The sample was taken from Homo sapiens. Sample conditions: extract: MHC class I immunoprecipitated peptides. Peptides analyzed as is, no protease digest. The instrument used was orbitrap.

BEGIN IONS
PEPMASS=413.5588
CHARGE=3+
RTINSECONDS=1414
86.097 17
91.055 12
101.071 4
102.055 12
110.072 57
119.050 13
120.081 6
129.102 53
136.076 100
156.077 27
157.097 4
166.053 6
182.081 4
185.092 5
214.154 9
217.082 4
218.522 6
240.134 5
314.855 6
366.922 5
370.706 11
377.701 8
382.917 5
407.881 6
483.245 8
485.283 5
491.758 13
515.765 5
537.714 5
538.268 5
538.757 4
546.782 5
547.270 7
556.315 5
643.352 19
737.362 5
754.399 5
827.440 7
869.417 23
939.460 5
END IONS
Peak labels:
156.077: y(1)
754.399: y(6)
377.701: y(6)++
869.417: y(7)
491.758: y(8)++
485.283: b(8)++
737.362: y(6)-NH3
483.245: y(8)-NH3++
546.782: y(9)-H2O++
547.270: y(9)-NH3++
240.134: b(2)-NH3
407.881: parent-NH3+++
86.097: L/I immonium
101.071: Q immonium
110.072: H immonium
Matches:
- KQIDNLRTNH | 99%
PTMs: none | Theoretical neutral mass: 1237.6527 Da | Error: +1.5 ppm | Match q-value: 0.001 | Protein's organism: Homo sapiens | Measured neutral mass: 1237.655 Da